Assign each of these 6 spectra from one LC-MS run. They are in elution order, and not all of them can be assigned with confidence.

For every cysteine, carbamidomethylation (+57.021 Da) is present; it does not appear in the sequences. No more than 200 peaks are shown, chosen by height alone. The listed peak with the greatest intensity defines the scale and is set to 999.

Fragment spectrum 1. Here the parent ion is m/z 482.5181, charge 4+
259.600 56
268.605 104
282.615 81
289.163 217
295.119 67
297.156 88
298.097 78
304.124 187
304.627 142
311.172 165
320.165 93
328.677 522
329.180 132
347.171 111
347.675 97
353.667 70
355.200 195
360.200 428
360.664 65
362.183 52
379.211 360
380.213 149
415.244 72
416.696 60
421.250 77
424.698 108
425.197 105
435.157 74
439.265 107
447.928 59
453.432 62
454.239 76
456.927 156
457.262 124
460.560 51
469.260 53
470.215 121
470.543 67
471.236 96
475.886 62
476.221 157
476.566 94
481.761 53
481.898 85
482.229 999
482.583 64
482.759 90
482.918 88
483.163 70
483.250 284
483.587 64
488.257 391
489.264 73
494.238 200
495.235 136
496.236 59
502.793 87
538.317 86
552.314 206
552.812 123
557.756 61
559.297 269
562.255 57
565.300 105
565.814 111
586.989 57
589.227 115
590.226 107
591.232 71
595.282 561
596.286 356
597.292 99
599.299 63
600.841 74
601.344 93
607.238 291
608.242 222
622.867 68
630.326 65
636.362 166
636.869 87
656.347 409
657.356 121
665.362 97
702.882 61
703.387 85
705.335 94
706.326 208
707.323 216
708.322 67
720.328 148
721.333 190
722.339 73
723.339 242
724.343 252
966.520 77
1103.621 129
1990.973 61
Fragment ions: y2 (289.16); b8 2+ (469.26); y10 2+ (552.31); y10 2+ 13C (552.81); y11 2+ (600.84); y11 2+ 13C (601.34); y6 (703.39); y10 (1103.62)
Proposed sequence: VCPKEIPLVTSIAVMNR (0.60)

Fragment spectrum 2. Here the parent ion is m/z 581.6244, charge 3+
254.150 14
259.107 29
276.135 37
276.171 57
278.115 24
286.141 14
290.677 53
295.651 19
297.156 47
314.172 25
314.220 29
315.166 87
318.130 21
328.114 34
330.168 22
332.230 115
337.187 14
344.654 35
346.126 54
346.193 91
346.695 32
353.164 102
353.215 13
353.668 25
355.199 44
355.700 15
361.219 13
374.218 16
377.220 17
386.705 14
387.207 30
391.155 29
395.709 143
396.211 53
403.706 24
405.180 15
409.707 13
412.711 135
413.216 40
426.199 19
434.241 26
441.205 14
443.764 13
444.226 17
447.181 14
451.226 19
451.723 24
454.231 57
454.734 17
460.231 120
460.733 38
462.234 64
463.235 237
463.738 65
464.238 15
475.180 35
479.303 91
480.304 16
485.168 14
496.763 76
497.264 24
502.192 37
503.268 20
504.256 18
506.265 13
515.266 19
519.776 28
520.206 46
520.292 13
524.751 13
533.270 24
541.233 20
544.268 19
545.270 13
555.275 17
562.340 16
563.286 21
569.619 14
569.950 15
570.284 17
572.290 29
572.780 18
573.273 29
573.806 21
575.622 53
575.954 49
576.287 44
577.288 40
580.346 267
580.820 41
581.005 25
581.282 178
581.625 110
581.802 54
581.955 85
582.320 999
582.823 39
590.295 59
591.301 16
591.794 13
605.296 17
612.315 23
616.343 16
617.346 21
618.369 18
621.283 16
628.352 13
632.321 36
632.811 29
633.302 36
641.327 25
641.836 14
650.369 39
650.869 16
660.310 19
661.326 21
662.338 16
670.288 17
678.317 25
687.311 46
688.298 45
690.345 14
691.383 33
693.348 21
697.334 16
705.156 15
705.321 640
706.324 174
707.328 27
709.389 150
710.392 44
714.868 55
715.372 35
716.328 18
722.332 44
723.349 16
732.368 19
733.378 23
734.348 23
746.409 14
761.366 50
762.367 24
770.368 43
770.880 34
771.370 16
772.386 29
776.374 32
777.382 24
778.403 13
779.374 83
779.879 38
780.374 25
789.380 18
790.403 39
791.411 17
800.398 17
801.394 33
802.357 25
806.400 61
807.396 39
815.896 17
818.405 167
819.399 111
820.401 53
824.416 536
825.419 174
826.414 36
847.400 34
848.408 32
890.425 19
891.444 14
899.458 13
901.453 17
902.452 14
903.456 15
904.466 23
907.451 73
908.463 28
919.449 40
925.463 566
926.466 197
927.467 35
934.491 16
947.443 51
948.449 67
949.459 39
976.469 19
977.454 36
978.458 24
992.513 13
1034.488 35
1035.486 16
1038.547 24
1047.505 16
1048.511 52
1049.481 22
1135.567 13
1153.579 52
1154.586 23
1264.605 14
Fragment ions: nothing assigned
Proposed sequence: unassigned

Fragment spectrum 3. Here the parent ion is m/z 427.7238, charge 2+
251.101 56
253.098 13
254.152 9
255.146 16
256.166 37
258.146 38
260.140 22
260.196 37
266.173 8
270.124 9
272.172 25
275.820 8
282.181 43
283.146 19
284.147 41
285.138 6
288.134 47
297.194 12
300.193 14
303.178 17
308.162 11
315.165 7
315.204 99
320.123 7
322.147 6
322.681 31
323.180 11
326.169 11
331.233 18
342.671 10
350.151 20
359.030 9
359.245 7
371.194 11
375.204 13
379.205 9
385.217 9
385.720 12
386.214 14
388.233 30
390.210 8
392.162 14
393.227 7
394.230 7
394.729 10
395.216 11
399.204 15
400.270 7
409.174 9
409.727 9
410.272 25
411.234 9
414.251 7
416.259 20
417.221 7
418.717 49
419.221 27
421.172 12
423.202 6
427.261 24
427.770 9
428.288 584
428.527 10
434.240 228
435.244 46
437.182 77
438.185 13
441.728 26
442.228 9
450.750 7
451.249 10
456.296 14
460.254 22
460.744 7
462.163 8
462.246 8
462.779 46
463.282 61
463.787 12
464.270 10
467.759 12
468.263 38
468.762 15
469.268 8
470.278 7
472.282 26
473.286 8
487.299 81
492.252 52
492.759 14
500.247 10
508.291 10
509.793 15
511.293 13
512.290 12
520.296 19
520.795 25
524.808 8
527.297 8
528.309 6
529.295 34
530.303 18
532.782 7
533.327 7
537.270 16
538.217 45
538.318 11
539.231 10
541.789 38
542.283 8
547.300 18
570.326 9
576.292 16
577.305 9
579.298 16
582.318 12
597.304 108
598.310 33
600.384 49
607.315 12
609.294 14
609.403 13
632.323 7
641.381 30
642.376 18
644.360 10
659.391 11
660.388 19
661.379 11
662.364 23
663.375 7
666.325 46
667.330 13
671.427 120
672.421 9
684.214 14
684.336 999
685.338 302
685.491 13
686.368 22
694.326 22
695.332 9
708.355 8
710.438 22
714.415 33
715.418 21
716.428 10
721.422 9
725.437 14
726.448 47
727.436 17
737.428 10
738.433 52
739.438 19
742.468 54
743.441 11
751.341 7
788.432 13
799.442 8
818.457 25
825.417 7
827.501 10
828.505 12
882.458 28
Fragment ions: nothing assigned
Proposed sequence: no confident match

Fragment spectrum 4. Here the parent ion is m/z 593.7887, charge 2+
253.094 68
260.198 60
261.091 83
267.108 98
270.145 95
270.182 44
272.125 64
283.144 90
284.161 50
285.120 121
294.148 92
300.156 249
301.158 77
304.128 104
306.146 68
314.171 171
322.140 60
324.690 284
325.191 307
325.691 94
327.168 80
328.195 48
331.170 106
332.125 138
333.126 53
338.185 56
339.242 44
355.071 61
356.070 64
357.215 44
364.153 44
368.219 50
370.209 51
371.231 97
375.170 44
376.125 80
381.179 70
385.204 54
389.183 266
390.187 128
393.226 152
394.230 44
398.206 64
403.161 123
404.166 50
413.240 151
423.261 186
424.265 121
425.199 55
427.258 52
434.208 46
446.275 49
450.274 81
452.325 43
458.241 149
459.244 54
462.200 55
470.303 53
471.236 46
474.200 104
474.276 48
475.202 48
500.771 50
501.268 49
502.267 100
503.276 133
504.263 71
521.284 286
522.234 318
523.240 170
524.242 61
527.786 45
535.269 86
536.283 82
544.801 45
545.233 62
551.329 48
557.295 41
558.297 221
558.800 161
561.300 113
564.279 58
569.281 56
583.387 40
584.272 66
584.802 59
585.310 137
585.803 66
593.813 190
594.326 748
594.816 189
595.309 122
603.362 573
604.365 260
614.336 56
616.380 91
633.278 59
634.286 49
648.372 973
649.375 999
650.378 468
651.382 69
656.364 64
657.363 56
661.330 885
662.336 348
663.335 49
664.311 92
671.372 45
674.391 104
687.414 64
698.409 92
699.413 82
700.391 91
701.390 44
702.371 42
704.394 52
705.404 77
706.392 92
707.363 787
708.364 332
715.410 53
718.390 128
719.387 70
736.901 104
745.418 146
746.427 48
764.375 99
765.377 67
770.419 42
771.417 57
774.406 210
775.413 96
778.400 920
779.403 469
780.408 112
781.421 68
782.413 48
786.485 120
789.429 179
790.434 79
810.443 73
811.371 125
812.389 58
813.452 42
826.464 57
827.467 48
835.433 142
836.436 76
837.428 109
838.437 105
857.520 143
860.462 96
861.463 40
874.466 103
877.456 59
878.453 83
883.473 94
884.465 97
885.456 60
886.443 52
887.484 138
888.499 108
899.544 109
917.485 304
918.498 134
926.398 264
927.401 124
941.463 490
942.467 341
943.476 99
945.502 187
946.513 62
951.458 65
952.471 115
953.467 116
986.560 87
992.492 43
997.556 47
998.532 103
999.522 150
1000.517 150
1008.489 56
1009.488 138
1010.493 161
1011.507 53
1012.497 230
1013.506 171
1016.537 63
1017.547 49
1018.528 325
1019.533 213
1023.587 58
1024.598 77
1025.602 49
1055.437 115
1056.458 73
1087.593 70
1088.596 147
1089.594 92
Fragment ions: nothing assigned
Proposed sequence: unassigned

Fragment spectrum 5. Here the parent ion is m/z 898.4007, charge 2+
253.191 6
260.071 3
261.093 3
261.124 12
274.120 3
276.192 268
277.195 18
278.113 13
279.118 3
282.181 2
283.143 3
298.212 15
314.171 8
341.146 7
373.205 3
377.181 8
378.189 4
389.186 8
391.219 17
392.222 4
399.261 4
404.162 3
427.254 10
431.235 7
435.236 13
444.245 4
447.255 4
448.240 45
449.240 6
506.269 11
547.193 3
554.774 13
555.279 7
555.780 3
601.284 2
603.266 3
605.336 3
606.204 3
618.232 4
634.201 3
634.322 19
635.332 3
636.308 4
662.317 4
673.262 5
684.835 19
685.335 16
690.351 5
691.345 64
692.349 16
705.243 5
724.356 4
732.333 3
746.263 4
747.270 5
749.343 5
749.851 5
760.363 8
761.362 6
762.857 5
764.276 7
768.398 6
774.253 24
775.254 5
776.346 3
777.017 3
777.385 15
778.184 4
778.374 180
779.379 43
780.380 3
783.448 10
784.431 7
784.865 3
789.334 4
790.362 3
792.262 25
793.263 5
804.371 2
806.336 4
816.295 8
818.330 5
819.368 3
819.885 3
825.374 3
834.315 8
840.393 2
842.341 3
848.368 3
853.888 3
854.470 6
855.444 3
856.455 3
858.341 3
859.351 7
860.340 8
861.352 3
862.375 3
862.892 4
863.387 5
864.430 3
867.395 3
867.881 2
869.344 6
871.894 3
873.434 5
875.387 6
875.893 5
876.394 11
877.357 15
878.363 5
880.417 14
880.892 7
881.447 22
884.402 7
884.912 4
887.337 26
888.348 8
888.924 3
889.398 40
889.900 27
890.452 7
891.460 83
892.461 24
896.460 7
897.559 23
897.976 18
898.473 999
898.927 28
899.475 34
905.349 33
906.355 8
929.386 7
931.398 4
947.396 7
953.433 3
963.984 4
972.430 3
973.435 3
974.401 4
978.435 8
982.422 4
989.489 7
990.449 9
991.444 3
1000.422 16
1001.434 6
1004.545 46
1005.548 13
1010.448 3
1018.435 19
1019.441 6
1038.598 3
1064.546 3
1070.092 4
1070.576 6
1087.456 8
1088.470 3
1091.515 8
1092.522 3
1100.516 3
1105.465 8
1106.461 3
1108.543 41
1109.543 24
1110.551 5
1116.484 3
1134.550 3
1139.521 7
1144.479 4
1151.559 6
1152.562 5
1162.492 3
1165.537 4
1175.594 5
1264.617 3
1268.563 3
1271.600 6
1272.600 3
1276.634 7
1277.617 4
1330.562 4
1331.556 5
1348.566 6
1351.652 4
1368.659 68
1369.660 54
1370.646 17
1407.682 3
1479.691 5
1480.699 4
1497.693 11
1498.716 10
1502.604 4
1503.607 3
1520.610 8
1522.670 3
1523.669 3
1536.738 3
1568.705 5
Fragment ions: b2 (274.12); y4 (444.25); b5 (606.20); y7 (790.36); b8 (875.39); prec-H2O 2+ (889.40); prec-H2O 2+ 13C (889.90); y9 (978.44); y10 (1091.52); y10 13C (1092.52); y14 (1522.67); y14 13C (1523.67)
Proposed sequence: SWGCDVIGMTNMPEAK (0.25)
Probable co-eluting peptide: M[Oxidation]IQMTSVLDVADNSGAK/2 at m/z 898.43, with b2 (261.12); b3 (389.19); y10 (989.49); b10 (1134.55); y12 (1175.59); y13 (1276.63); y14 (1407.68)

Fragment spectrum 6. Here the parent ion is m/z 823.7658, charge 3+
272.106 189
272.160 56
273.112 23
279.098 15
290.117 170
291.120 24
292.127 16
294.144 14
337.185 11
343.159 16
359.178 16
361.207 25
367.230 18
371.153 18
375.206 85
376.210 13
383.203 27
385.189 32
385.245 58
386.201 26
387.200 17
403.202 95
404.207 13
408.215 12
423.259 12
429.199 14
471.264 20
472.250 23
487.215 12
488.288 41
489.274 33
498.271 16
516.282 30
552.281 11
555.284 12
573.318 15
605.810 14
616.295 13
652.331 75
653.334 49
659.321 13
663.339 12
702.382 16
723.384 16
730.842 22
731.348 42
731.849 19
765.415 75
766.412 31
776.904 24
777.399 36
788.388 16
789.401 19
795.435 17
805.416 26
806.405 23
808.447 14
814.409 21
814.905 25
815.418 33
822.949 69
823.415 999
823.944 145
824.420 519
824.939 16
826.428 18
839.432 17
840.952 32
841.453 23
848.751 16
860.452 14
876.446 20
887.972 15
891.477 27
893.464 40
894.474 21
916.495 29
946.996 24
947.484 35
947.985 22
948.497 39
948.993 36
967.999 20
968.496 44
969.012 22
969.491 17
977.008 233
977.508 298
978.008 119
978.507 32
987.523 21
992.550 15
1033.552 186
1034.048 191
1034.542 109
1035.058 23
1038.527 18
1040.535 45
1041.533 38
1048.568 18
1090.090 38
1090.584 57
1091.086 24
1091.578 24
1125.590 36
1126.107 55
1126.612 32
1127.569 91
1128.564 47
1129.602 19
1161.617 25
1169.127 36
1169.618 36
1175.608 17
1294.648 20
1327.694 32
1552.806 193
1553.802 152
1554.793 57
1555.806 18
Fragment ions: nothing assigned
Proposed sequence: not identified
Seems to contain ions of: MSALLGNTKPGASLSFQLYQDVK/3 at m/z 823.43, with b3 (290.12); y3 (361.21); b4 (403.20); b5 (516.28); y5 (652.33); y6 (765.42); b9 (916.50); y8 (1040.54); y9 (1127.57); y11 (1327.69); y14 (1552.81)

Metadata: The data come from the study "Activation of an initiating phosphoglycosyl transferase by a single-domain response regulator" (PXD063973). Sample source (organism): Myxococcus xanthus DK 1622. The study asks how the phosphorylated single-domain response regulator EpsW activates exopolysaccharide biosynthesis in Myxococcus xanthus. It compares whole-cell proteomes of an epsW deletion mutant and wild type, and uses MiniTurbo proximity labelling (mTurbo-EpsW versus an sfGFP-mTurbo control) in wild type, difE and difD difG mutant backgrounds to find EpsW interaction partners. Recorded for this sample: strain: DK1622 background; material: cells. The digestion used trypsin. Instrument = Orbitrap Exploris 480; fragmentation = HCD.